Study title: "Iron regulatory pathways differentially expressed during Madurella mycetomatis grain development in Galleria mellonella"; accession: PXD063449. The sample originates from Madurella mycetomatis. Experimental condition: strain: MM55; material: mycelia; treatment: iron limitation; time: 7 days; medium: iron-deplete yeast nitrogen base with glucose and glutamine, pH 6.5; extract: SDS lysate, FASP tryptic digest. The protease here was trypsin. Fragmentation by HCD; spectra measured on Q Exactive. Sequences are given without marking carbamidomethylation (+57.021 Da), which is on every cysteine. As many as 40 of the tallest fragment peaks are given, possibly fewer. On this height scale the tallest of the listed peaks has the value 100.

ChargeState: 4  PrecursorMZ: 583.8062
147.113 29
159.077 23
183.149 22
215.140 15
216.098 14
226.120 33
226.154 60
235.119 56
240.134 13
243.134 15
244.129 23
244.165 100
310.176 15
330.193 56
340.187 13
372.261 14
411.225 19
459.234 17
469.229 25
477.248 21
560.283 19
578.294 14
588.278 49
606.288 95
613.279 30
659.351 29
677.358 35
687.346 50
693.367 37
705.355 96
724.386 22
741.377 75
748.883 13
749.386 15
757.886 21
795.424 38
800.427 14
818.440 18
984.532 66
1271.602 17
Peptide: HPIEEVLESADKPKEEEKPK 0.99
PTMs: none; Chemical formula: C102H166N26O36; Precursor mass error: -0.0 ppm; Bonds covered: 10 of 19; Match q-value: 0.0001; Protein match: Calnexin (MMYC01_207645, A0A175VV02); Protein positions: 441-460; Species: Madurella mycetomatis; Order not shown by the fragments: H1-P2, I3-E4, S9-K12, P13-E17
Identified fragments:
147.113	y1
159.077	int(SA)
215.140	int(IE-CO)
226.154	y2-H2O
235.119	b2
243.134	int(IE)
244.129	int(DK)
244.165	y2
330.193	b3-H2O
340.187	int(PIE)
372.261	y3
459.234	b4-H2O
469.229	int(PIEE)
477.248	b4
578.294	a5
588.278	b5-H2O
606.288	b5
613.279	int(PKEEE)
677.358	a6
687.346	b6-H2O
693.367	y12++
705.355	b6
741.377	y6-H2O
748.883	y13-H2O++
749.386	y13-H2O++ isotope
757.886	y13++
800.427	b7-H2O
818.440	b7
984.532	y8